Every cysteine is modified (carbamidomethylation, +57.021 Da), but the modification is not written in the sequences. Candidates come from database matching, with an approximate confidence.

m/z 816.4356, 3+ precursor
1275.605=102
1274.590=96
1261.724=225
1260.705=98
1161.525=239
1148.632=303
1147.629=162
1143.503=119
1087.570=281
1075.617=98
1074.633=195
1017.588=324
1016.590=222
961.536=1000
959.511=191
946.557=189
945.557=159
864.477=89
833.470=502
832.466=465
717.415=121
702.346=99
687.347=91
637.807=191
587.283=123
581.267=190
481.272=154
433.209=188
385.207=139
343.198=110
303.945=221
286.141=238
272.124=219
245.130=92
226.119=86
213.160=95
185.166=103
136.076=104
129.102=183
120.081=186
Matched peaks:
m/z 961.536: y(9)
m/z 1161.525: b(10)
m/z 1074.633: y(10)
m/z 637.807: b(11) 2+
m/z 581.267: b(10) 2+
m/z 120.081: immonium F
m/z 129.102: y(1)-H2O
m/z 481.272: y(9) 2+
m/z 717.415: y(7)
m/z 1143.503: b(10)-H2O
m/z 343.198: int. VDK
m/z 136.076: immonium Y
m/z 1275.605: b(11) isotope
m/z 1274.590: b(11)
m/z 687.347: b(12) 2+
m/z 864.477: y(8)
m/z 226.119: int. PGA
Putative peptide: EWVDKYDPGALVIPFSGALELK
Reliability: good
Mods: none; Monoisotopic mass: 2446.2784 Da; Error: +2.7 ppm; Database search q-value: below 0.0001; Source protein: Obg-like ATPase 1 (Ola1, Q9CZ30); Residues: 249-270; Taxon: Mus musculus; Order not shown by the fragments: E1-A10, S16-K22

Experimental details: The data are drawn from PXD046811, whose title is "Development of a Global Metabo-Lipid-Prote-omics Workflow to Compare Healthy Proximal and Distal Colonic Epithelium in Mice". The sample was taken from Mus musculus. Sample details: genotype: wild type; health: healthy. Proteins were proteolysed with trypsin. Acquired on Q Exactive HF-X with HCD.